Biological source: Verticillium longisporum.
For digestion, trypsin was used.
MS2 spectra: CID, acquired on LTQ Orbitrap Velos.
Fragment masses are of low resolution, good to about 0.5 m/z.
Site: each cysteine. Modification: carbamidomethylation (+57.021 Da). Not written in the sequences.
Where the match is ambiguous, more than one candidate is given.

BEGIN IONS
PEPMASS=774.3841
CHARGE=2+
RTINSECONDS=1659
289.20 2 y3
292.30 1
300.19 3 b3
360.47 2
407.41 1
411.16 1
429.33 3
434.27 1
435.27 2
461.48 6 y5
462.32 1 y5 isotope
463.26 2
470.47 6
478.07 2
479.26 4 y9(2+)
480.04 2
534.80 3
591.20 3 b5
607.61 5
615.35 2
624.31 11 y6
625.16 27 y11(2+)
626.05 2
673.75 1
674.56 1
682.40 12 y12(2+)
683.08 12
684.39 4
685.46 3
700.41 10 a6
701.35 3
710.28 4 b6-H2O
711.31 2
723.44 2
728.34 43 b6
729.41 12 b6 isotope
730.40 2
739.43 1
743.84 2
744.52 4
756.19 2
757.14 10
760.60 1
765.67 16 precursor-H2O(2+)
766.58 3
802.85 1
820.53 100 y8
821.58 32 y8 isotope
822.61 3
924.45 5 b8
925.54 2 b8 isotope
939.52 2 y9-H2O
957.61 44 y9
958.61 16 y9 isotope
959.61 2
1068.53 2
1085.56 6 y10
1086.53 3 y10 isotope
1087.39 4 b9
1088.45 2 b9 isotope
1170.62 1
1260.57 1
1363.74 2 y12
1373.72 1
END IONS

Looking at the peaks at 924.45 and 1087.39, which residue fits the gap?
Between the peaks lies a gap of 162.94, matching tyrosine (Y), for which the residue mass is 163.06.

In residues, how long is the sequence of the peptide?
Its length is 14 residues.

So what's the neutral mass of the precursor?
Neutral mass = 2 × (m/z − 1.00728) = 1546.754 Da.

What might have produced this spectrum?
ALDYQHPVYTAGGR
Chance of being right: 0.99

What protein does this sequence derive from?
Ecp2 effector protein-like domain-containing protein (HYQ45_001382, A0A8I2ZZF3), residues 64 to 77; it is shared, with other genes numbering 1.

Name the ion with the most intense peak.
That peak, m/z 820.53, is y8: the last 8 residues (PVYTAGGR), charge 1+.

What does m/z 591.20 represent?
m/z 591.20: b5, the first 5 residues (ALDYQ), charge 1+.